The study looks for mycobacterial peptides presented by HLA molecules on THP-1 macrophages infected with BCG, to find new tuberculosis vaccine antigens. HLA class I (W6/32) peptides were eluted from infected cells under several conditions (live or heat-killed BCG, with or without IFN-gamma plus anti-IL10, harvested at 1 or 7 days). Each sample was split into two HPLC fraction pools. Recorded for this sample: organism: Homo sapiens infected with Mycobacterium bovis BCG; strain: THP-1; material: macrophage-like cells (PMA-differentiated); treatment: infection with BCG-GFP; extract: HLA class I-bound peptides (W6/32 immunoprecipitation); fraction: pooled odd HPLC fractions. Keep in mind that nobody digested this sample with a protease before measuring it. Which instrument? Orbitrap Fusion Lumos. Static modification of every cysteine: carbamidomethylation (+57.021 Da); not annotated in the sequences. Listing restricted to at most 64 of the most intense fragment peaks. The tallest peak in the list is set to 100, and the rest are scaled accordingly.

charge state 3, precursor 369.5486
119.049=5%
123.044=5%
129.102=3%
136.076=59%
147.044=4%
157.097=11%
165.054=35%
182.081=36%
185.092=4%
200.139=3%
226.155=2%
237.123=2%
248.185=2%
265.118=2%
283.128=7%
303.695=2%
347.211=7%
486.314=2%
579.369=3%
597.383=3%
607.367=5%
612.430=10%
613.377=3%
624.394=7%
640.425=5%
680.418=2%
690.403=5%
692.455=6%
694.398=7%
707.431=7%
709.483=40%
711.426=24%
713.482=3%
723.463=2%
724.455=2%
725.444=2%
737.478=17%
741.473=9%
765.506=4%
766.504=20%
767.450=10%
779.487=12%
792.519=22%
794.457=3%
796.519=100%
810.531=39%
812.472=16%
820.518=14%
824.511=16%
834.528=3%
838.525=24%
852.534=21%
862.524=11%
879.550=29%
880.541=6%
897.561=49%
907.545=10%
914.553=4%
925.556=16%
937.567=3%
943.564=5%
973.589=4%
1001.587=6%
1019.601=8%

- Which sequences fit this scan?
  {"SPKRKNITY": "99%"}

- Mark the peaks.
  136.076 Y immonium, 157.097 b(3)^2+, 182.081 y(1), 185.092 b(2), 265.118 y(2)-18, 283.128 y(2), 347.211 b(6)-18^2+, 579.369 b(5)-18, 597.383 b(5), 624.394 internal PKRKN, 694.398 b(6)-17, 711.426 b(6), 737.478 internal PKRKNI, 794.457 y(6), 796.519 a(7), 824.511 b(7), 897.561 a(8), 907.545 b(8)-18, 925.556 b(8), 1001.587 y(8)-18, 1019.601 y(8)

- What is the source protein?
  OCIA domain-containing protein 1 (OCIAD1, Q9NX40, Homo sapiens), residues 191 to 199.

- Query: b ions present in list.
  b2, b3, b5, b6, b7 and b8.